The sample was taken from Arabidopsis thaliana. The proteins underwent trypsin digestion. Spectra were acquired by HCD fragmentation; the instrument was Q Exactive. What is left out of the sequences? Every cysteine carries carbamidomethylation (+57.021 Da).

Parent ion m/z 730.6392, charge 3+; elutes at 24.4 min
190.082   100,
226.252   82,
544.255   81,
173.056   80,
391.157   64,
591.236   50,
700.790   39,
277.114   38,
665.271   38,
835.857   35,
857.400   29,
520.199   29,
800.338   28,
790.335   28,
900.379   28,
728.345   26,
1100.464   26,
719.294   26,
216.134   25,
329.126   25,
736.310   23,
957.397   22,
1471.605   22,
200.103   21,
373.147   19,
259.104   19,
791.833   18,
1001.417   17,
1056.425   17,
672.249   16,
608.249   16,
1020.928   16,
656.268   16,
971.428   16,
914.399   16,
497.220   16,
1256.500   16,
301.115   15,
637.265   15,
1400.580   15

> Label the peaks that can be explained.
| m/z | ion |
|---|---|
| 190.082 | y2 |
| 277.114 | y3 |
| 391.157 | y5 |
| 520.199 | y6 |
| 591.236 | y7 |
| 719.294 | y8 |
| 790.335 | y9 |
| 216.134 | b2 |
| 544.255 | b5 |
| 728.345 | b7 |
| 914.399 | b9 |
| 971.428 | b10 |
| 1100.464 | b11 |
| 608.249 | b12^2 |
| 665.271 | b14^2 |
| 1400.580 | b15 |
| 700.790 | b15^2 |
| 1471.605 | b16 |
| 736.310 | b16^2 |
| 800.338 | b17^2 |
| 835.857 | b18^2 |
| 900.379 | b19^2 |
| 957.397 | b21^2 |
| 173.056 | y2-17 |
| 259.104 | y3-18 |
| 373.147 | y5-18 |
| 656.268 | b14-18^2 |
| 791.833 | b17-17^2 |
| 200.103 | internal-AQ |
| 301.115 | internal-DGGA |
| 329.126 | internal-PCA |

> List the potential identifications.
KSPCAPSEGGEDGGAAQAEGGSGN (confidence 99%)